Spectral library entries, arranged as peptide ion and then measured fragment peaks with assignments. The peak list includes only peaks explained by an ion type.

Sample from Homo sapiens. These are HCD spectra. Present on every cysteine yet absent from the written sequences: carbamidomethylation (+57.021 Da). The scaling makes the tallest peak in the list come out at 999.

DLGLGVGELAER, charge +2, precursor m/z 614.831
mass=143.118, ab=33, annotation=int. LG-CO
mass=171.113, ab=37, annotation=int. LG
mass=175.119, ab=14, annotation=y1
mass=201.124, ab=246, annotation=a2
mass=228.134, ab=28, annotation=int. GLG
mass=229.118, ab=190, annotation=b2
mass=286.140, ab=550, annotation=b3
mass=304.163, ab=25, annotation=y2
mass=327.203, ab=41, annotation=int. GLGV
mass=343.162, ab=26, annotation=int. GVGE
mass=371.229, ab=112, annotation=a4
mass=375.199, ab=53, annotation=y3
mass=399.224, ab=148, annotation=b4
mass=415.722, ab=20, annotation=y8 2+
mass=428.249, ab=33, annotation=a5
mass=438.235, ab=17, annotation=b5-H2O
mass=456.246, ab=137, annotation=b5
mass=472.265, ab=58, annotation=y9 2+
mass=488.283, ab=84, annotation=y4
mass=491.771, ab=35, annotation=y10-H2O 2+
mass=500.776, ab=111, annotation=y10 2+
mass=527.319, ab=74, annotation=a6
mass=537.304, ab=39, annotation=b6-H2O
mass=555.315, ab=131, annotation=b6
mass=605.826, ab=101, annotation=parent-H2O 2+
mass=612.335, ab=11, annotation=b7
mass=617.326, ab=68, annotation=y5
mass=674.348, ab=835, annotation=y6
mass=773.417, ab=197, annotation=y7
mass=830.438, ab=999, annotation=y8
mass=943.522, ab=72, annotation=y9
mass=1000.544, ab=264, annotation=y10
Reliability: 99%

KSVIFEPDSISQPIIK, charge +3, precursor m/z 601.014
mass=120.082, ab=437, annotation=immonium F
mass=129.103, ab=212, annotation=y1-H2O
mass=130.087, ab=50, annotation=y1-NH3
mass=147.114, ab=70, annotation=y1
mass=173.130, ab=190, annotation=int. SI-CO
mass=183.151, ab=50, annotation=int. PI-CO
mass=185.094, ab=45, annotation=int. PD-CO
mass=201.125, ab=49, annotation=int. SI
mass=211.146, ab=62, annotation=int. PI
mass=213.089, ab=262, annotation=int. PD
mass=216.100, ab=73, annotation=int. SQ
mass=249.126, ab=278, annotation=int. FE-CO
mass=260.200, ab=165, annotation=y2
mass=277.120, ab=262, annotation=int. FE
mass=300.121, ab=84, annotation=int. PDS
mass=390.207, ab=76, annotation=int. IFE
mass=428.288, ab=157, annotation=b4
mass=470.339, ab=685, annotation=y4
mass=540.315, ab=58, annotation=y10-H2O 2+
mass=549.319, ab=160, annotation=y10 2+
mass=575.362, ab=63, annotation=b5
mass=581.376, ab=83, annotation=y5-NH3
mass=685.433, ab=999, annotation=y6
mass=704.404, ab=331, annotation=b6
mass=798.517, ab=60, annotation=y7
mass=885.545, ab=228, annotation=y8
mass=916.485, ab=134, annotation=b8
mass=985.510, ab=236, annotation=b9-H2O
mass=1000.575, ab=87, annotation=y9
mass=1003.521, ab=301, annotation=b9
mass=1097.631, ab=79, annotation=y10
Reliability: 99%

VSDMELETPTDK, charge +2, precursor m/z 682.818
mass=102.056, ab=336, annotation=immonium E
mass=104.054, ab=201, annotation=immonium M
mass=129.103, ab=77, annotation=y1-H2O
mass=147.113, ab=69, annotation=y1
mass=159.113, ab=425, annotation=a2
mass=169.098, ab=77, annotation=b2-H2O
mass=187.108, ab=440, annotation=b2
mass=262.140, ab=172, annotation=y2
mass=284.125, ab=366, annotation=b3-H2O
mass=300.156, ab=76, annotation=int. TPT
mass=302.135, ab=512, annotation=b3
mass=314.134, ab=81, annotation=int. PTD
mass=334.105, ab=64, annotation=int. SDM
mass=415.181, ab=61, annotation=int. TPTD
mass=442.230, ab=219, annotation=y4-H2O
mass=460.241, ab=999, annotation=y4
mass=463.149, ab=102, annotation=int. SDME
mass=543.272, ab=84, annotation=y5-H2O
mass=561.289, ab=585, annotation=y5
mass=672.321, ab=92, annotation=y6-H2O
mass=690.331, ab=389, annotation=y6
mass=803.414, ab=564, annotation=y7
mass=914.445, ab=167, annotation=y8-H2O
mass=932.457, ab=430, annotation=y8
mass=1063.490, ab=95, annotation=y9
mass=1178.517, ab=329, annotation=y10
mass=1265.548, ab=332, annotation=y11
Reliability: 99%